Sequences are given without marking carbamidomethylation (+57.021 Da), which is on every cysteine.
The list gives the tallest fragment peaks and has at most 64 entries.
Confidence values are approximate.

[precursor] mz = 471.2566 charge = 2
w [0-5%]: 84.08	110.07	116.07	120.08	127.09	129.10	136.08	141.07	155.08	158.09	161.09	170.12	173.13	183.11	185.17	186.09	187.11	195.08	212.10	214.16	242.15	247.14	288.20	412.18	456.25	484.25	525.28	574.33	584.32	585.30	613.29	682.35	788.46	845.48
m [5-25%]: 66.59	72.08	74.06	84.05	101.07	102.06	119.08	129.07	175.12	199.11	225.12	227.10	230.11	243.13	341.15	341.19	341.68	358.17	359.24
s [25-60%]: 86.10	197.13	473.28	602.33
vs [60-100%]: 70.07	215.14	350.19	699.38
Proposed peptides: {"ELPENALR": "very strong"}
Calculated mass: 940.4978 Da | Intensity explained: 77% | Backbone bonds with an ion: 6 of 7 | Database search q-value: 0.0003 | From protein: Aminotransferase, class V (MXAN_5155, Q1D215) | Position in protein: 333-340 | Taxon: Myxococcus xanthus
Assigned peaks: 70.07 [immonium P], 84.05 [immonium E-H2O], 86.10 [immonium L/I], 102.06 [a1], 158.09 [y1-NH3], 175.12 [y1], 186.09 [internal NA], 199.11 [internal PE-CO], 215.14 [a2], 225.12 [b2-H2O], 227.10 [internal PE], 243.13 [b2], 288.20 [y2], 341.15 [internal PEN], 341.19 [y6-H2O^2], 341.68 [y6-NH3^2], 350.19 [y6^2], 359.24 [y3], 412.18 [internal PENA], 456.25 [y4-NH3], 473.28 [y4], 584.32 [y5-H2O], 585.30 [y5-NH3], 602.33 [y5], 682.35 [y6-NH3], 699.38 [y6]

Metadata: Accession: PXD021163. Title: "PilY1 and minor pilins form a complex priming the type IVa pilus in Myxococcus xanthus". Biological source: Myxococcus xanthus DK 1622. Recorded for this sample: strain: DK1622 derivative. Proteolytic enzyme: trypsin. These spectra were measured on Q Exactive.